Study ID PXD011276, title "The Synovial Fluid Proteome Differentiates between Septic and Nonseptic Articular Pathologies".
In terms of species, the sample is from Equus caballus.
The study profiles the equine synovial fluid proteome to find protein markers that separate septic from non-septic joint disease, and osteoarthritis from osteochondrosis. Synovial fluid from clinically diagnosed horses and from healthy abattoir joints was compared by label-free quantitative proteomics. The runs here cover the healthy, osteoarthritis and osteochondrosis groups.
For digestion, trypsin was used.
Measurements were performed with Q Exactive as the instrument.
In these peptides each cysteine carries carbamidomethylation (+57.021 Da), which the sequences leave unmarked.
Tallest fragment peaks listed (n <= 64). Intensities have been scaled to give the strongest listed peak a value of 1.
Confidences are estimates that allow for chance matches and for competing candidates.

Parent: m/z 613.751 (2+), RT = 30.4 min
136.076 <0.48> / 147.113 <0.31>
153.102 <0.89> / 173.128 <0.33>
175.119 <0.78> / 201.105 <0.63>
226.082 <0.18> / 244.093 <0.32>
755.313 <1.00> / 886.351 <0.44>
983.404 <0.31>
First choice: ENPMGFSCQ[Deamidated]R
Chance of being right: 85%
Molecular formula: C49H75N15O18S2
Backbone bonds with an ion: 4 of 9
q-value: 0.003
Protein: Complement C3 (C3, A0A9L0RG95)
Measured neutral mass: 1225.487 Da
Residues whose order the peaks leave open: E1-N2, G5-Q9
Peak labels: 175.119 [y1], 755.313 [y6], 886.351 [y7], 983.404 [y8], 244.093 [b2], 226.082 [b2-H2O]